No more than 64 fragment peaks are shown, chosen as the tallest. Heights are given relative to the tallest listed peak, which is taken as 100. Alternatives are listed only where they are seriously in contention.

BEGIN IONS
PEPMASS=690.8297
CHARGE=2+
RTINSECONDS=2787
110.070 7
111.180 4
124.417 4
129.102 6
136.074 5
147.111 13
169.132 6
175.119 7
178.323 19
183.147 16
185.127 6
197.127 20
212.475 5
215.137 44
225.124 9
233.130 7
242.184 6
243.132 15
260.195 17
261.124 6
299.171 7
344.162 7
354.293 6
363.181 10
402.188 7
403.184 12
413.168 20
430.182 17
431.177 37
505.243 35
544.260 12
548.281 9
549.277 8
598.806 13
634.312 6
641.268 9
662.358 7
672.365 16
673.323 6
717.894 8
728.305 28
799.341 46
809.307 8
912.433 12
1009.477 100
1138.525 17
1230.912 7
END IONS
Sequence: EIEPIASYDTDK, almost certain
Chemical formula: C60H93N13O24 | Calculated monoisotopic mass: 1379.6456 Da | Share of listed intensity explained: 51% | Cleavages seen: 8 of 11 | Protein: FGENESH: predicted gene_2.592 protein (FGENESH: predicted gene_2.592, A0A0K3CA84) | Position in protein: 421-432 | Measured neutral mass: 1379.645 Da | Order taken from the database: E1-I2, Y8-D9, T10-D11
Fragment matches:
| m/z | ion |
|---|---|
| 129.102 | y1-H2O |
| 136.074 | immonium Y |
| 147.111 | y1 |
| 185.127 | internal-IA |
| 215.137 | a2 |
| 225.124 | b2-H2O |
| 243.132 | b2 |
| 363.181 | y3 |
| 505.243 | y9^2 |
| 641.268 | y5 |
| 728.305 | y6 |
| 799.341 | y7 |
| 912.433 | y8 |
| 1009.477 | y9 |
| 1138.525 | y10 |

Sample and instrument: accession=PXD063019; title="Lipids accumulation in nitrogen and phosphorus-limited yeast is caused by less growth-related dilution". The study's record names Yarrowia lipolytica and Rhodotorula toruloides. The sample: strain: IFO0880; material: cells; method: label-free data-dependent acquisition, Orbitrap Fusion Lumos. Proteins were digested with trypsin. The technique used to fragment the peptides was HCD.